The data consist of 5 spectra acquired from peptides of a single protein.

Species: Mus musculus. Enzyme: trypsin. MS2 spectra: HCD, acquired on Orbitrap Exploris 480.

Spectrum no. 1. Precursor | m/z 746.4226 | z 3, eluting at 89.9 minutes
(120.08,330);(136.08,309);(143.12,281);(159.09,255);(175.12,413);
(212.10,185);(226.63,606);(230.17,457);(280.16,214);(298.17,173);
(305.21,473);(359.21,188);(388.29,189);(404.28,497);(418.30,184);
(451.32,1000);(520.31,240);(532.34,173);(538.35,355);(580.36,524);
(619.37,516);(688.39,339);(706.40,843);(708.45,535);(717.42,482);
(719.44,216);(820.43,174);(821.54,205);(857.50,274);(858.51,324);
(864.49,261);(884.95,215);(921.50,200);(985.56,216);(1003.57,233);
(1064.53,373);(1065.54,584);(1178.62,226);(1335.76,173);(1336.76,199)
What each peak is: y1 at 451.32, y2 at 580.36, y3 at 717.42, y3(2+) at 359.21, y4 at 864.49, b1 at 404.28, b3 at 532.34, b4 at 619.37, b5 at 706.40, b8 at 1003.57, b5-H2O at 688.39, b8-H2O at 985.56, internal-SPI-H2O at 280.16, internal-SPI at 298.17, imm(F) at 120.08, imm(W) at 159.09, tag ion at 305.21
Proposed sequence: [TMTpro]-VAGSSPISIAWFHEK[TMTpro] (confidence 99%)

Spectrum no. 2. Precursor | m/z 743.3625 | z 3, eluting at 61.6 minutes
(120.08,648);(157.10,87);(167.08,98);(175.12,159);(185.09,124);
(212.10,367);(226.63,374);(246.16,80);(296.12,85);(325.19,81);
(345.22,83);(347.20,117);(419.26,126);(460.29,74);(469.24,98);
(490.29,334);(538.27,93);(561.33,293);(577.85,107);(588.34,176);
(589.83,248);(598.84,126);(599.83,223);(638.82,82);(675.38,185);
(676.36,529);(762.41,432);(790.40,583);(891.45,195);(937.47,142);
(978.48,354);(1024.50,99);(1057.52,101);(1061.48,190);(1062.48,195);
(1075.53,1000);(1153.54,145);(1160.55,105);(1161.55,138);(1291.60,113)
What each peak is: y1 at 175.12, y2 at 246.16, y3 at 347.20, y4 at 460.29, y6 at 588.34, y7 at 675.38, y8 at 762.41, y9 at 891.45, y10 at 978.48, y11 at 1075.53, y11(2+) at 538.27, y13 at 1291.60, b1 at 419.26, b2 at 490.29, b3 at 561.33, b4 at 676.36, b5 at 790.40, b6 at 937.47, b7 at 1024.50, b8 at 1153.54, y11-H2O at 1057.52, internal-PS-CO at 157.10, internal-PS-H2O at 167.08, internal-PS at 185.09, imm(F) at 120.08
Proposed sequence: [TMTpro]-NAADNFSEPSESSGAITAR (confidence 99%)

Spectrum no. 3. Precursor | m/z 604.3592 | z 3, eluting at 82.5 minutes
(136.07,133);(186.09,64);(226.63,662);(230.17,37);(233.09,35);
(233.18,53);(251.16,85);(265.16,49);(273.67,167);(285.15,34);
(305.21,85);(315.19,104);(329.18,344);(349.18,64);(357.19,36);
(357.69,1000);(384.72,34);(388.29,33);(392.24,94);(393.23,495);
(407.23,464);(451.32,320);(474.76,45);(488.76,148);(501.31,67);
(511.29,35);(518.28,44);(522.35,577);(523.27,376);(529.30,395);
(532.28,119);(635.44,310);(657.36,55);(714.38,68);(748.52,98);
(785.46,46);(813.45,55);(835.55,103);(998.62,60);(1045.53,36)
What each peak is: y1 at 451.32, y2 at 522.35, y3 at 635.44, y4 at 748.52, y5 at 835.55, y6 at 998.62, b1 at 392.24, b2 at 529.30, b2(2+) at 265.16, b3 at 657.36, b3(2+) at 329.18, b4 at 714.38, b4(2+) at 357.69, b5 at 813.45, b5(2+) at 407.23, b6(2+) at 488.76, b7(2+) at 532.28, b2-H2O at 511.29, b4-NH3(2+) at 349.18, b7-H2O at 1045.53, b7-H2O(2+) at 523.27, a2 at 501.31, a5 at 785.46, internal-QG at 186.09, internal-QGV at 285.15, imm(Y) at 136.07, tag ion at 305.21
Proposed sequence: [TMTpro]-SHQGVYSLLAK[TMTpro] (confidence 99%)

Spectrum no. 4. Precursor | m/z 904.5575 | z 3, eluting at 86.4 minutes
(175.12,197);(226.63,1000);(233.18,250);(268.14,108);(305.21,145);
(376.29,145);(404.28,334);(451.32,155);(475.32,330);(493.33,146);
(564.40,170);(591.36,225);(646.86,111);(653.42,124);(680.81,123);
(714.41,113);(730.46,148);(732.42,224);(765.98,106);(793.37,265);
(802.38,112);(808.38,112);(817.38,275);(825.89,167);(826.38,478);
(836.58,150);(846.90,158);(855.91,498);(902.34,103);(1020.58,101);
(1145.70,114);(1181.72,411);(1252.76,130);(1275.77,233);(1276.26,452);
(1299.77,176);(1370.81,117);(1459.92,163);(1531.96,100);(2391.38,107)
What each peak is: y1 at 451.32, y2 at 564.40, y6(2+) at 653.42, y8 at 1459.92, y8(2+) at 730.46, y9(2+) at 765.98, b1 at 404.28, b2 at 836.58, b5 at 1181.72, b5(2+) at 591.36, b6 at 1252.76, y13-H2O(2+) at 1145.70, a1 at 376.29, tag ion at 305.21
Proposed sequence: [TMTpro]-VK[TMTpro]VMDAPGPPK[TMTpro]DLK[TMTpro] (confidence 99%)

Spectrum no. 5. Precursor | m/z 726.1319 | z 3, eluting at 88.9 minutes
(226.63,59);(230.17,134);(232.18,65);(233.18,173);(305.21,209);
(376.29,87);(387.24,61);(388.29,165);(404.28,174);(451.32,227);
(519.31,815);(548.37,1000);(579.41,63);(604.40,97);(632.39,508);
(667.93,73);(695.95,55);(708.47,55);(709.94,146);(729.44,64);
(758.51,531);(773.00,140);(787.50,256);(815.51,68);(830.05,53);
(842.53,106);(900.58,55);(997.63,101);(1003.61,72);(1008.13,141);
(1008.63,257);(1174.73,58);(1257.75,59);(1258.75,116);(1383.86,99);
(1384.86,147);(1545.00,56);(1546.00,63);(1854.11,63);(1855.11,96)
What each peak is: y1 at 451.32, y2 at 548.37, y4 at 758.51, y7(2+) at 667.93, y9 at 1545.00, y9(2+) at 773.00, b1 at 404.28, b2 at 519.31, b3 at 632.39, b4 at 729.44, b5 at 842.53, b8(2+) at 709.94, a1 at 376.29, a3 at 604.40, internal-PISGK[TMTpro] at 787.50, tag ion at 305.21, y9 isotope at 1546.00
Proposed sequence: [TMTpro]-VDIPISGK[TMTpro]PLPK[TMTpro] (confidence 99%)

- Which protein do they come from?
  Titin (Ttn, A2ASS6).